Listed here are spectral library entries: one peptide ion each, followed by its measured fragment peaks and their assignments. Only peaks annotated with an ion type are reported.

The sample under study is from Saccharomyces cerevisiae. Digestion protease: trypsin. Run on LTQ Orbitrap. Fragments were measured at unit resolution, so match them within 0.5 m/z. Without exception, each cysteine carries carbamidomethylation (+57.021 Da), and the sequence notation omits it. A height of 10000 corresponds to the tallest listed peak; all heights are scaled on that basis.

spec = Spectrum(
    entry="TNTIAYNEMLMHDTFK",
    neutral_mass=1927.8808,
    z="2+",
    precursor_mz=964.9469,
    mass=np.array([395.3,412.2,483.2,510.2,629.4,647.3,714.7,750.4,760.3,778.4,807.0,848.4,857.5,873.5,889.4,891.6,1022.5,1133.5,1151.5,1247.5,1264.5,1265.6,1410.6,1419.5,1428.6,1481.6,1499.5,1500.6,1534.6,1612.8,1635.7,1782.7]),
    y=np.array([1251,632,988,1700,1348,3379,731,2474,809,4624,1870,1293,2861,729,1040,3401,3416,1816,3816,832,611,6587,811,3130,7876,951,10000,619,2322,826,1227,887]),
    ann=["y3","b4-H2O","b5-H2O","y4","y5-H2O","y5","y11^2+","a7 or y12^2+","b7-H2O or y6-H2O","y6 or b7","y13^2+","y14-H2O^2+","y14^2+","y7-H2O","b8-H2O","y7 or b15^2+","y8","b10-H2O or y9-H2O","y9","y10-H2O","b11-H2O","y10","y11-H2O","b12","y11","y12-H2O","y12","y12 13C","b13","y13","b14","b15"]
)
Certainty: secure

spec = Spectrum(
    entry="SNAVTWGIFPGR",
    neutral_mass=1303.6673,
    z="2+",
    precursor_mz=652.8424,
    mass=np.array([202.1,273.0,329.3,372.1,455.3,473.3,476.3,543.2,589.3,641.3,643.7,646.4,698.3,801.5,811.4,829.3,832.4,933.6,958.4,959.3,976.3,977.5,1032.5,1103.6]),
    y=np.array([341,1019,4878,732,368,645,10000,1024,1515,2324,3203,3538,507,569,2534,4597,2700,4487,2324,995,4229,519,981,356]),
    ann=["b2","b3","y3","b4","b5-H2O","b5","y4","y10-H2O^2+","y5","b6-H2O","prec-H2O^2+","y6","b7-H2O","a8","b8-H2O","b8","y7","y8","b9-H2O","b9-H2O 13C","b9","b9 13C","y9","y10"]
)
Certainty: secure